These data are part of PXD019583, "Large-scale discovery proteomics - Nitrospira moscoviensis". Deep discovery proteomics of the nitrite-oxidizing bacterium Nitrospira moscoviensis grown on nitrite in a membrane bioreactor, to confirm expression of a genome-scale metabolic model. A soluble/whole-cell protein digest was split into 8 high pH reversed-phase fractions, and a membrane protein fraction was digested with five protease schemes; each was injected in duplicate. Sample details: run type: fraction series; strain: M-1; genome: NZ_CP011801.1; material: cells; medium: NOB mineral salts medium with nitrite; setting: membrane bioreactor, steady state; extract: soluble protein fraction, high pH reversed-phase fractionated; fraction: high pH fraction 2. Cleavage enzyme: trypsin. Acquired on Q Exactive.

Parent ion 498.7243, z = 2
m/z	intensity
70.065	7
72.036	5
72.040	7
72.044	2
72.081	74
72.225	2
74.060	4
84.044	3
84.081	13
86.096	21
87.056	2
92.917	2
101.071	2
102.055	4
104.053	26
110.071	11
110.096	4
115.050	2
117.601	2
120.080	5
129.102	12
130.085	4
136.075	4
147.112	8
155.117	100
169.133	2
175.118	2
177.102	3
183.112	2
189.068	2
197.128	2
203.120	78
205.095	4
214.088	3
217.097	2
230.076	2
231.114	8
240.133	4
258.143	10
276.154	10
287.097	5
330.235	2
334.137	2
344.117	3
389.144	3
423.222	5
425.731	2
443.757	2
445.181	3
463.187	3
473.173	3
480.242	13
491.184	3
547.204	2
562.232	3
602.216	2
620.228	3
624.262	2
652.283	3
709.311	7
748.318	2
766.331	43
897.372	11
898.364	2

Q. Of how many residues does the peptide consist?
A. Number of residues: 10.

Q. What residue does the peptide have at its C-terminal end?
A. Lysine (K)

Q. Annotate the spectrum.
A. 147.112 is y1, 276.154 is y2, 423.222 is y3, 480.242 is y4, 652.283 is y6, 709.311 is y7, 766.331 is y8, 897.372 is y9, 231.114 is b2, 129.102 is y1-H2O, 130.085 is y1-NH3, 258.143 is y2-H2O, 748.318 is y8-H2O, 203.120 is a2, 87.056 is internal GG-CO, 115.050 is internal GG, 177.102 is internal GF-CO, 189.068 is internal MG, 205.095 is internal GF, 230.076 is internal GGD, 287.097 is internal GGGD, 334.137 is internal GFE, 72.081 is Imm-V, 84.044 is Imm-E-H2O, 84.081 is Imm-K-NH3, 102.055 is Imm-E, 104.053 is Imm-M, 120.080 is Imm-F

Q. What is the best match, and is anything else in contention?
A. VMGGGDGFEK
Certainty: 0.99
Also possible: none

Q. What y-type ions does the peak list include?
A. y1, y2, y3, y4, y6, y7, y8 and y9.

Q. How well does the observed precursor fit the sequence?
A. Calculated m/z: 498.7264; error: -4.2 ppm.

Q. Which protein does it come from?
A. Uncharacterized protein (NITMOv2_0181, A0A0K2G6M2), residues 25 to 34.